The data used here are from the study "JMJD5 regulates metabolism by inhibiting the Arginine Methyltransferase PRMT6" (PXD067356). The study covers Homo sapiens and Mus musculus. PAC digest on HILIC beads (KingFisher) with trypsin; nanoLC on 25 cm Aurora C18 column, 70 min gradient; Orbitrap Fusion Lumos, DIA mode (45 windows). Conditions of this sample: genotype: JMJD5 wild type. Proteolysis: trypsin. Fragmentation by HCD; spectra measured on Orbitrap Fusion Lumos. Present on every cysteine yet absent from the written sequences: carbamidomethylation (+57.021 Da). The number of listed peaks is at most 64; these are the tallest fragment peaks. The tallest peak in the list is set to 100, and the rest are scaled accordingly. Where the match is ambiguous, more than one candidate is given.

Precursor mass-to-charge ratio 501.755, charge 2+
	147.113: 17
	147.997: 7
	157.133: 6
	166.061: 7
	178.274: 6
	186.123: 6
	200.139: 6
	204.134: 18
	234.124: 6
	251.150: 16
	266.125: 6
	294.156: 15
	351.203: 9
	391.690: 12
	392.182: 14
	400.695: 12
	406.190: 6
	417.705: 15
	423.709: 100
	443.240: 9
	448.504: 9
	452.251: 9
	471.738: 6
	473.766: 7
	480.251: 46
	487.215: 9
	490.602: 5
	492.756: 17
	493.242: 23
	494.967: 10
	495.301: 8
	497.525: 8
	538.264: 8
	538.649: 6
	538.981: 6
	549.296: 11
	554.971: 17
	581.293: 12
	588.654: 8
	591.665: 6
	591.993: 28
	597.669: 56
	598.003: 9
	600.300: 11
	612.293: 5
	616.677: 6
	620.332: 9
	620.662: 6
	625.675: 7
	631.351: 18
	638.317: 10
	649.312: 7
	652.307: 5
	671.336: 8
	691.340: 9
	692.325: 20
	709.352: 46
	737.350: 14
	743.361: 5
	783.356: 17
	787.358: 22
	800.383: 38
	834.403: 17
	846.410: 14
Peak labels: y1 +K = 147.113; y2 +G = 204.134; y3 +F = 351.203; y4 +T = 452.251; y5 +E = 581.293; y6 +Q = 709.352; y7 +H = 846.410; y7++ = 423.709; b2 +[Carbamyl]-IH = 294.156; b5 +QET = 652.307; y2-H2O = 186.123; y6-H2O = 691.340; y6-NH3 = 692.325; prec-NH3++ = 493.242
Best hit: [Carbamyl]-IHQETFGK [0.85]
Formula: C44H67N13O14; Calculated monoisotopic mass: 1001.4930 Da; Explained intensity: 33%; Cleavages seen: 7 of 7; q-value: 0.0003; Measured neutral mass: 1001.495 Da